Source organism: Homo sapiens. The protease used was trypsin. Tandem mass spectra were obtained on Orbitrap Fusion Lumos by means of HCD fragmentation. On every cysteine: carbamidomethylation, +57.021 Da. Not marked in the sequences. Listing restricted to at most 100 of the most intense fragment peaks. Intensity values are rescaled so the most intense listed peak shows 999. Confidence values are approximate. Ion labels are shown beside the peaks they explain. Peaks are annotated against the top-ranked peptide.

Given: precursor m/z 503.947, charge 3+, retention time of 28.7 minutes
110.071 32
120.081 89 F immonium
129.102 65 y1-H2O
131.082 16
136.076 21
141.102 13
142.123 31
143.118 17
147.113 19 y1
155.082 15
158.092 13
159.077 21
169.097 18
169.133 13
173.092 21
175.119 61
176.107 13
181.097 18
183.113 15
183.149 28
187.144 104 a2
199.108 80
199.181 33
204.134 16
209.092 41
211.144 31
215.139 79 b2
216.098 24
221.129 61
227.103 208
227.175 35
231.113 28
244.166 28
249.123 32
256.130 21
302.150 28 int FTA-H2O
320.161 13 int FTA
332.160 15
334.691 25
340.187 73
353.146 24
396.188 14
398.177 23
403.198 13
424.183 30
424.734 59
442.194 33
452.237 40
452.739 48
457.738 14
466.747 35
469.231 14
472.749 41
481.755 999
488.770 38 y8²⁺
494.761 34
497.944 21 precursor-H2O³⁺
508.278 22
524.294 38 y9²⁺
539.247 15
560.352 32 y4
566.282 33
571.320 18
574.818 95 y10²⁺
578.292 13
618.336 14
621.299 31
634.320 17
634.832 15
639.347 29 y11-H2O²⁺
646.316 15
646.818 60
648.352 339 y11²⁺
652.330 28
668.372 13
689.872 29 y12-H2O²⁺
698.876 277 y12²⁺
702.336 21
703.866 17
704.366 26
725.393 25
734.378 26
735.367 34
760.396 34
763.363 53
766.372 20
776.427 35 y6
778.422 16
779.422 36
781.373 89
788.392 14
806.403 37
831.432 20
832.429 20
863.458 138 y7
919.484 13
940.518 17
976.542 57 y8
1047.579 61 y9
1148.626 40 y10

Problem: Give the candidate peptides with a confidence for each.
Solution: ITFTALSSEKREK, probability 99%